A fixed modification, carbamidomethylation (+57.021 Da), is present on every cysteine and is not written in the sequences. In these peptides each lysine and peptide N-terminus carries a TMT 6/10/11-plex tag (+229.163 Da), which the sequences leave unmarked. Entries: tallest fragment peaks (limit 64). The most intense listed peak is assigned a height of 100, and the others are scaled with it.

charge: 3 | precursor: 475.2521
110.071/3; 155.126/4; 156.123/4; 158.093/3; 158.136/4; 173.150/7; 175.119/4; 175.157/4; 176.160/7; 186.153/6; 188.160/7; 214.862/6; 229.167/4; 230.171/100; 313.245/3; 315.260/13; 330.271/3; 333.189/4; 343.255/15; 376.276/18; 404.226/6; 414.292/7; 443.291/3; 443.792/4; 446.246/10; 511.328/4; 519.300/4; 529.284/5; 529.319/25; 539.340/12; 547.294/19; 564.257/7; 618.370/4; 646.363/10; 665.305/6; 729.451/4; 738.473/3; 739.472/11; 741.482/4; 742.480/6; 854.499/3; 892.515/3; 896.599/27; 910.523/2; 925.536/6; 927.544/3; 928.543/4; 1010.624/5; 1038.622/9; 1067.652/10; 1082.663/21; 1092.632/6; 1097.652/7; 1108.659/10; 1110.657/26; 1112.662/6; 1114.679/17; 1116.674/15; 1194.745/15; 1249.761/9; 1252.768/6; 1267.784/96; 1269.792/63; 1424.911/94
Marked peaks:
m/z 175.119: y1 +R
m/z 333.189: y3 +TG
m/z 404.226: y4 +A
m/z 564.257: y5 +C
m/z 665.305: y6 +T
m/z 446.246: b2 +SE
m/z 547.294: b3 +T
m/z 646.363: b4 +V
m/z 158.093: y1-NH3
m/z 529.284: b3-H2O
m/z 519.300: a3
m/z 618.370: a4
m/z 230.171: whole tag
Likeliest peptide: SETVLTCATGR
Reliability: 0.90
Lower-ranked matches: none in contention
Formula: C55[13C]4H103N16[15N]O21S; Theoretical neutral mass: 1422.7340 Da; Precursor mass error: +0.4 ppm; Explained intensity: 22%; Backbone bonds with an ion: 8 of 10; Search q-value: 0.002; Protein's organism: Homo sapiens; Residues whose order the peaks leave open: S1-E2, T9-G10

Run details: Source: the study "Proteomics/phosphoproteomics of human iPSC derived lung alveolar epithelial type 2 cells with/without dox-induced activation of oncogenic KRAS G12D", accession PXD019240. The sample analysed here came from Homo sapiens. The sample: strain: iPSC line with NKX2-1 GFP and SFTPC tdTomato reporters; material: iPSC-derived alveolar epithelial type 2 cells; genotype: doxycycline-inducible KRAS G12D in AAVS1; extract: whole proteome; tmt mix: doxycycline vs vehicle. The digest was prepared with trypsin. The experiment used Q Exactive HF-X as its mass spectrometer. Fragment peaks have been charge-reduced to 1+ wherever their charge could be determined.